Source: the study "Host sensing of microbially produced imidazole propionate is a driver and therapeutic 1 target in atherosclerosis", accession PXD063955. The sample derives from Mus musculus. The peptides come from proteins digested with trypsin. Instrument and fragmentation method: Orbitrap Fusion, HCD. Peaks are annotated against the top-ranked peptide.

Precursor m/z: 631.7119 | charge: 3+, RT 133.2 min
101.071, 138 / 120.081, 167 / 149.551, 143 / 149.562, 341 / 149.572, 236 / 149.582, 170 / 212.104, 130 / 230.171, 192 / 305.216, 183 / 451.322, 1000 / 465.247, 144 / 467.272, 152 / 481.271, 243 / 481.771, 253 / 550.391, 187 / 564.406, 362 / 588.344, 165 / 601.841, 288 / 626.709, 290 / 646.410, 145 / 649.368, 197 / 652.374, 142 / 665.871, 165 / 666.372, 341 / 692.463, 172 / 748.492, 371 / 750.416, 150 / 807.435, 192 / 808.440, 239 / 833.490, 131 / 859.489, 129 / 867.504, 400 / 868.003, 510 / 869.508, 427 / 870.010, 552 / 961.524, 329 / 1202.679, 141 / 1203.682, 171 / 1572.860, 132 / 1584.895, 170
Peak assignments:
GPG internal	212.104
intact tag	305.216
y1	451.322
b1	465.247
y2	550.391
b3	649.368
y4	748.492
b4	750.416
b5	807.435
Interpretation: [TMTpro]-C[Carbamidomethyl]LATGPGIAPTVK[TMTpro]
Posterior probability: 99%
PTMs: a TMTpro tag on the N-terminus, carbamidomethylation on C1 and a TMTpro tag on K13 | Chemical formula: C72[13C]14H147N17[15N]4O23S | Monoisotopic mass: 1892.1050 Da | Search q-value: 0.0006 | Protein's organism: Mus musculus | Precursor neutral mass: 1892.114 Da | Order not shown by the fragments: L2-A3, P6-A9, P10-T11